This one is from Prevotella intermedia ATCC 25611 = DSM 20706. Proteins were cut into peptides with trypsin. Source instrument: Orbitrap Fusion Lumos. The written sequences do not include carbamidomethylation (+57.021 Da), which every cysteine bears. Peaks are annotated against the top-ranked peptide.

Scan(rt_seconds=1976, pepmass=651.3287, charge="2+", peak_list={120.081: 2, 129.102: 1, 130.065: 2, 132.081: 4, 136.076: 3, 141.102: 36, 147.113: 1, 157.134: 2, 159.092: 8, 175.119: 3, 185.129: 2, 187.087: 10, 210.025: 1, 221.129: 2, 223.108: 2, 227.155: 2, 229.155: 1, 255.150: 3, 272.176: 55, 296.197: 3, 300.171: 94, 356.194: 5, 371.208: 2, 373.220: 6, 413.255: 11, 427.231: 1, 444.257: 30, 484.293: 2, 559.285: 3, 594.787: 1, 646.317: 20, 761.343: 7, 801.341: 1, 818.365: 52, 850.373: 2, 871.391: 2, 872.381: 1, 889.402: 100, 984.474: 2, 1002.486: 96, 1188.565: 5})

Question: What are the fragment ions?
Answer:
157.134 → internal-IA-CO
159.092 → imm W
175.119 → y1
185.129 → internal-IA
272.176 → a2
300.171 → b2
356.194 → y3-NH3
371.208 → internal-WIA
373.220 → y3
413.255 → b3
427.231 → y4-NH3
444.257 → y4
484.293 → b4
559.285 → y5
594.787 → y11++
646.317 → y6
761.343 → y7
801.341 → y8-NH3
818.365 → y8
871.391 → y9-H2O
872.381 → y9-NH3
889.402 → y9
984.474 → y10-H2O
1002.486 → y10
1188.565 → y11

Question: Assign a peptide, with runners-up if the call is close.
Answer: IWIAGDSDAPTR
Estimated probability: 99%
Other candidates: none

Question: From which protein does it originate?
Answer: Peptidase (CTM62_11210, A0A2D3L9R7), residues 129 to 140 (not unique: other genes encoding it, 2).